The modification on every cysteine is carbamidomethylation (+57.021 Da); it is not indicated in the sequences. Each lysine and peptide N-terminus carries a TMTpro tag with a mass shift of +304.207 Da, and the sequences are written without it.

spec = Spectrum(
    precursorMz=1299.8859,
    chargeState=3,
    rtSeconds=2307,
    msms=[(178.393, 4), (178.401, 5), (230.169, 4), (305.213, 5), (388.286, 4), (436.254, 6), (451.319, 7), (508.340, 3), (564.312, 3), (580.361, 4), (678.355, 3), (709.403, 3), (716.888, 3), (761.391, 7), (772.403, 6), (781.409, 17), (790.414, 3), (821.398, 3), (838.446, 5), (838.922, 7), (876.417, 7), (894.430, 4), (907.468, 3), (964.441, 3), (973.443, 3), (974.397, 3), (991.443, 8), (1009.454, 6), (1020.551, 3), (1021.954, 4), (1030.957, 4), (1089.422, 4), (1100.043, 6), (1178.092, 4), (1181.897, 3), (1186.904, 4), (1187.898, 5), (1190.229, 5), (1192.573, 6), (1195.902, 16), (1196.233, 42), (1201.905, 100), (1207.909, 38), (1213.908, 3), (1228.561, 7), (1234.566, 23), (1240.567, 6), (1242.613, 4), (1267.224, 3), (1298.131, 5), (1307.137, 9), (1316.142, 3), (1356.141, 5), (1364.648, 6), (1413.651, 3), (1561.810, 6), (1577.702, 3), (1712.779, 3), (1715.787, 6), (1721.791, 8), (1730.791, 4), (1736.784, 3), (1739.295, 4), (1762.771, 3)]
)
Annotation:
m/z 451.319: y1 +K
m/z 580.361: y2 +E
m/z 709.403: y3 +E
m/z 838.446: y4 +E
m/z 436.254: b1 +M
m/z 564.312: b2 +Q
m/z 678.355: b3 +N
m/z 974.397: b5 +T[Phospho]D
m/z 1089.422: b6 +D
m/z 907.468: y5-98
m/z 1020.551: y6-98
m/z 716.888: y9-98^2+
m/z 1561.810: y10-98
m/z 781.409: y10-98^2+
m/z 821.398: y10-18^2+
m/z 838.922: y11-98^2+
m/z 761.391: b4-98
m/z 876.417: b5-98
m/z 991.443: b6-98
m/z 1267.224: prec-98^3+
m/z 305.213: tag ion
Shortlist:
  MQNT[Phospho]DDEERPQLS[Phospho]DDERQQLS[Phospho]EEEK - 98%
Modified residues: phosphorylation on T4, phosphorylation on S13 and phosphorylation on S21 | Theoretical neutral mass: 3896.6347 Da | Precursor mass error: +0.3 ppm | Share of listed intensity explained: 22% | Bond coverage: 9 of 24 | Protein's organism: Homo sapiens | Precursor neutral mass: 3896.636 Da | Stretches of unproven order: T4-D5, E7-S21

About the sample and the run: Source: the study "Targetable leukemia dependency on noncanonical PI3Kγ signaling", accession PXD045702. The sample is from Homo sapiens. Experimental condition: extract: phosphopeptide enrichment (Fe-NTA). The proteins underwent trypsin digestion. Precursors were fragmented using HCD; instrument: Orbitrap Fusion Lumos.